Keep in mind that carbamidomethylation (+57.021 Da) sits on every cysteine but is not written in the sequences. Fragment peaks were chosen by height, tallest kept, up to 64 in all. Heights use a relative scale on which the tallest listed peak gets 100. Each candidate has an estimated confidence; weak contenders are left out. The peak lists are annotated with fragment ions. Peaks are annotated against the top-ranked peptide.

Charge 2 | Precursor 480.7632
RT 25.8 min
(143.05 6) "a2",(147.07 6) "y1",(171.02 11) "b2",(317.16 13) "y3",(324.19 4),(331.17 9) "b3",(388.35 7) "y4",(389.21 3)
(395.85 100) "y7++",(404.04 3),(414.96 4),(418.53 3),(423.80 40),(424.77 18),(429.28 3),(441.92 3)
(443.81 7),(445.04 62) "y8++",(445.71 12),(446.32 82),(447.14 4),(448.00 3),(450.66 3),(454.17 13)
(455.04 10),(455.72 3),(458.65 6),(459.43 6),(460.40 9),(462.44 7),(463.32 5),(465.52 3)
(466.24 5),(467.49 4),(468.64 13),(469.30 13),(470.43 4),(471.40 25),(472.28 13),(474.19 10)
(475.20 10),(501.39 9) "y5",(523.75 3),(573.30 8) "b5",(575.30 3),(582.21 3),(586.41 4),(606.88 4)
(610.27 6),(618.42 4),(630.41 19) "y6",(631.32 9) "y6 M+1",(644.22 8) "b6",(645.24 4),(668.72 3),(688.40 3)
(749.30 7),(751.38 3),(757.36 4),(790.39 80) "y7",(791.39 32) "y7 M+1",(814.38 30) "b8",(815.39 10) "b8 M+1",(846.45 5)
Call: AVCELAGIK
Confidence in the match: almost certain, 99%
Mods: only the fixed ones
Calculated mass: 959.5110 Da
Mass error: +0.9 ppm
Bond coverage: 7 of 8
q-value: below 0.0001
Order taken from the database: G7-I8

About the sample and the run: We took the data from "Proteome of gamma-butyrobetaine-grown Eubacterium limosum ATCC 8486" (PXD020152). Origin (species): Eubacterium limosum. Sample details: strain: ATCC 8486; genome: CP019962.1; material: cells; treatment: gamma-butyrobetaine as growth substrate; dose: 50 mM; medium: defined anaerobic low salt medium. The digest was prepared with trypsin. Run on Orbitrap Fusion. The fragment scans are low resolution (about ±0.5 m/z).